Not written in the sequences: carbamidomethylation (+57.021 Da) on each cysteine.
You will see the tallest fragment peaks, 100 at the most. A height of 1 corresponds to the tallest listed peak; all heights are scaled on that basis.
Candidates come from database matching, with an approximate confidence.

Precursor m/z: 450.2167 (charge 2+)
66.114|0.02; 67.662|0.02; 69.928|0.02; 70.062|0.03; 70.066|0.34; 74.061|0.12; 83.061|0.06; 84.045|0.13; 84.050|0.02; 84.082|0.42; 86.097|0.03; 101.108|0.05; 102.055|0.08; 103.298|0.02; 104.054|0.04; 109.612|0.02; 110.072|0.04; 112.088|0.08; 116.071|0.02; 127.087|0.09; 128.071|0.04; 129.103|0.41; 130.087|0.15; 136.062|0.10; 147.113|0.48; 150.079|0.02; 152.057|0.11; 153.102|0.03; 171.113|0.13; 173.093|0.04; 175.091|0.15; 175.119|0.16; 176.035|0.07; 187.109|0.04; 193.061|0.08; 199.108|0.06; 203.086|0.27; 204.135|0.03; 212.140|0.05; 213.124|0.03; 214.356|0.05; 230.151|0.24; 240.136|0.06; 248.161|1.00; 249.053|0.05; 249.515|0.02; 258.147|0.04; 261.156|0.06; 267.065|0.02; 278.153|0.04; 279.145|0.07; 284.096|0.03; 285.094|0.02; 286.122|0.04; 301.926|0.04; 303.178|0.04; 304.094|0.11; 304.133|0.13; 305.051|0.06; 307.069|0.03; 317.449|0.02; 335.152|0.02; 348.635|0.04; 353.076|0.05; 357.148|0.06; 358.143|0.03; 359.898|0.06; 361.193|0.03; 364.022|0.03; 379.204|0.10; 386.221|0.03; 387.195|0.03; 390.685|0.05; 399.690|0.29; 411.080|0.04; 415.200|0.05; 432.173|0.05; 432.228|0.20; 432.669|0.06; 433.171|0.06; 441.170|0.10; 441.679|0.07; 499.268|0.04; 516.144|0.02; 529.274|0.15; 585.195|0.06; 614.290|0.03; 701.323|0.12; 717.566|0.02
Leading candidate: TPSDTHNK (confidence 99%)
Modified residues: none
Matched intensity: 35%
Bonds covered: 6 of 7
Protein's organism: Homo sapiens
Residues the ladder does not order: T5-H6
Ion assignments: 147.113 is y1 | 261.156 is y2 | 499.268 is y4 | 614.290 is y5 | 701.323 is y6 | 399.690 is y7^2 | 199.108 is b2 | 129.103 is y1-H2O | 130.087 is y1-NH3 | 390.685 is y7-H2O^2 | 74.061 is a1 | 171.113 is a2 | 258.147 is a3 | 70.066 is imm P | 84.082 is imm K-NH3 | 101.108 is imm K | 110.072 is imm H

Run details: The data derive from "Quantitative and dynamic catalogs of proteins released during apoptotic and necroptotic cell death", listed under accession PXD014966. This one is from Homo sapiens. Recorded for this sample: time: 7 h; method: label-free. The protein sample was treated with trypsin for digestion. Acquired with HCD fragmentation.